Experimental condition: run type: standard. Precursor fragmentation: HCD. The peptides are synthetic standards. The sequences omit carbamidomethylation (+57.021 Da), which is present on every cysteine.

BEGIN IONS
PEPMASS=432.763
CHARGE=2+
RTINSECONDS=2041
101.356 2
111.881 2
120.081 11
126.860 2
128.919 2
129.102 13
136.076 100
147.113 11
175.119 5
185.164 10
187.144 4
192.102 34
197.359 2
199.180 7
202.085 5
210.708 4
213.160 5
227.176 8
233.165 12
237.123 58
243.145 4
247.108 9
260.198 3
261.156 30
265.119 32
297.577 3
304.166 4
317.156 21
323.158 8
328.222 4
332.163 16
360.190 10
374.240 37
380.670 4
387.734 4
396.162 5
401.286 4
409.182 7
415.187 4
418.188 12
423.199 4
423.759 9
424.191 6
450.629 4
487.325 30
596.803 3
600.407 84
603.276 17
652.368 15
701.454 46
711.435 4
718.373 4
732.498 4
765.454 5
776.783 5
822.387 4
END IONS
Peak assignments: 129.102 y1-H2O; 136.076 imm. Y; 147.113 y1; 199.180 int LI-CO; 227.176 int LI; 237.123 a2; 243.145 y2-H2O; 247.108 b2-H2O; 261.156 y2; 265.119 b2; 328.222 int TLI; 360.190 b3-H2O; 374.240 y3; 423.759 prec-H2O 2+; 487.325 y4; 600.407 y5; 701.454 y6
Rank 1: YTLIINK
Confidence: 99%
Mods: none
Molecular formula: C41H69N9O11
Cleavages seen: 6 of 6
Measured neutral mass: 863.511 Da